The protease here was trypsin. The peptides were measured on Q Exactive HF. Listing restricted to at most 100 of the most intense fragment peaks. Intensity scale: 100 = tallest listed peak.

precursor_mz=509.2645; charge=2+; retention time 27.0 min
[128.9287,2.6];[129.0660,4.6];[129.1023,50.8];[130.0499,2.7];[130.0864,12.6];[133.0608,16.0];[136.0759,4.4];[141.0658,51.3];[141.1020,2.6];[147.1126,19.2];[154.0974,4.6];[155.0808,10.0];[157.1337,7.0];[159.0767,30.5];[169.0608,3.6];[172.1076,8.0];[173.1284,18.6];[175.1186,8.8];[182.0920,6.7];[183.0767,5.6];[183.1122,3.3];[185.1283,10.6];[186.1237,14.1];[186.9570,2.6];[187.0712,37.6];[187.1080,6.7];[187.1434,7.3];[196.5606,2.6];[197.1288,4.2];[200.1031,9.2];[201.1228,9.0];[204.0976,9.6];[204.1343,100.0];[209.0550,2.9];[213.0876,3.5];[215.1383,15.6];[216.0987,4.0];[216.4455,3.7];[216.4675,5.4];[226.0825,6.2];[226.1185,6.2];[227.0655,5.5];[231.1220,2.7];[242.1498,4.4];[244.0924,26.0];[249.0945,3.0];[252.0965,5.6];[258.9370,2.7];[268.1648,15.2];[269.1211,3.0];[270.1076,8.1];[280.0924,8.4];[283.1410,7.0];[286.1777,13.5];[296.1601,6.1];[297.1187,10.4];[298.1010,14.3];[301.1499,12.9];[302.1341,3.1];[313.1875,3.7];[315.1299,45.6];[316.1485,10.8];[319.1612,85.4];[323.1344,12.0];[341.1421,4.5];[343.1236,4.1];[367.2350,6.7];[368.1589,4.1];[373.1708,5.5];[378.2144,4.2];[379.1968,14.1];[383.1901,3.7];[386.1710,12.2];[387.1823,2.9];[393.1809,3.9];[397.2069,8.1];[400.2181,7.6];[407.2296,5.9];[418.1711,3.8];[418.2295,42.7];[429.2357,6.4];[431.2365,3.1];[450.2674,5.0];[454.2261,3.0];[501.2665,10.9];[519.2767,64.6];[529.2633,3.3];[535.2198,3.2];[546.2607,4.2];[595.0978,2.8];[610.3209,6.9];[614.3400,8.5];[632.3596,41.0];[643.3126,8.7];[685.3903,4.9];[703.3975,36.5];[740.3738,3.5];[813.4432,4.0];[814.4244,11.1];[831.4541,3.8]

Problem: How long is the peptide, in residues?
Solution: Residue count: 10.

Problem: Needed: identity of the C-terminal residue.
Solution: K (lysine).

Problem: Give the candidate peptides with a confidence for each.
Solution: ADQALTVDGK
How sure: very strong, 99%

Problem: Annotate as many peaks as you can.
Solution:
147.1126: y1+
204.1343: y2+
319.1612: y3+
418.2295: y4+
519.2767: y5+
632.3596: y6+
703.3975: y7+
831.4541: y8+
187.0712: b2+
315.1299: b3+
386.1710: b4+
129.1023: y1-H2O+
130.0864: y1-NH3+
186.1237: y2-H2O+
187.1080: y2-NH3+
301.1499: y3-H2O+
302.1341: y3-NH3+
400.2181: y4-H2O+
501.2665: y5-H2O+
685.3903: y7-H2O+
813.4432: y8-H2O+
814.4244: y8-NH3+
407.2296: y8-H2O++
169.0608: b2-H2O+
297.1187: b3-H2O+
298.1010: b3-NH3+
368.1589: b4-H2O+
159.0767: a2+
157.1337: int. AL-CO
172.1076: int. QA-CO
173.1284: int. TV-CO
183.1122: int. TV-H2O
185.1283: int. AL
187.1434: int. LT-CO
197.1288: int. LT-H2O
200.1031: int. QA
201.1228: int. TV
215.1383: int. LT
216.0987: int. DQ-CO
244.0924: int. DQ
268.1648: int. ALT-H2O
286.1777: int. ALT
313.1875: int. QAL
316.1485: int. TVD
373.1708: int. TVDG
429.2357: int. LTVD

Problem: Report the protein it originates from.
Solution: Peptide hydrolase (NFIA_001250, A1DJ89, Neosartorya fischeri), residues 97 to 106.

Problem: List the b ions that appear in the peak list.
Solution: b2, b3 and b4.

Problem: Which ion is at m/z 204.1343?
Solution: The peak at m/z 204.1343 is assigned to y2+, which represents the last 2 residues (GK), charge 1+.